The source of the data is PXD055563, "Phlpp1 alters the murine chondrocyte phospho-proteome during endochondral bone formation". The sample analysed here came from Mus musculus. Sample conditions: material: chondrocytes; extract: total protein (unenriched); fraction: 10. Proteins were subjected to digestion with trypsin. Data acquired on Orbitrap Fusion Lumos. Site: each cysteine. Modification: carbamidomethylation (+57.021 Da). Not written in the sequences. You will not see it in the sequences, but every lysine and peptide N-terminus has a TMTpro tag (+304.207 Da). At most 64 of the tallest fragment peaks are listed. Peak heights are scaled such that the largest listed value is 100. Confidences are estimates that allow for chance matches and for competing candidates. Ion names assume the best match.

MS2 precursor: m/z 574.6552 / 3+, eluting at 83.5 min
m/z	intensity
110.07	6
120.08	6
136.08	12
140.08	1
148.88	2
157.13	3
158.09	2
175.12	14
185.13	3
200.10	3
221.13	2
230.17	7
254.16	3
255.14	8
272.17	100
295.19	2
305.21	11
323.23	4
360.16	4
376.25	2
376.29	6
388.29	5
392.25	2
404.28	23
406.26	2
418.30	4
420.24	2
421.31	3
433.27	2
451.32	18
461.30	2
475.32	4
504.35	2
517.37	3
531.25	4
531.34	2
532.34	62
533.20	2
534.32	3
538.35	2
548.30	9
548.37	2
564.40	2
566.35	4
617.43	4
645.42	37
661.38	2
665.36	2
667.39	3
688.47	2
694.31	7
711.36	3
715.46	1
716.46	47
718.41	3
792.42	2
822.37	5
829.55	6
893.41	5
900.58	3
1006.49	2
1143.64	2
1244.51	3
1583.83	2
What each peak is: {"y1 +R": 175.12, "y2 +P": 272.17, "y5 +SGD": 531.25, "y6 +Y": 694.31, "y7 +Q": 822.37, "y8 +A": 893.41, "y9 +L": 1006.49, "b1 +V": 404.28, "b2 +Q": 532.34, "b3 +I": 645.42, "b4 +A": 716.46, "b5 +L": 829.55, "b6 +A": 900.58, "y1-NH3": 158.09, "y2-H2O": 254.16, "y2-NH3": 255.14, "a1": 376.29, "a2": 504.35, "a3": 617.43, "a4": 688.47, "internal IA-CO": 157.13, "internal IA": 185.13, "internal AQ": 200.10, "Imm-Y": 136.08, "tag ion": 305.21}
Candidate: VQIALAQYSGDPR (confidence 99%)
Chemical formula: C70[13C]7H125N19[15N]2O23
Calculated monoisotopic mass: 1720.9433 Da
Mass error: +0.3 ppm
Protein: Collagen alpha-1(XII) chain (Col12a1, Q60847)
Location: 1236-1248
Precursor neutral mass: 1720.944 Da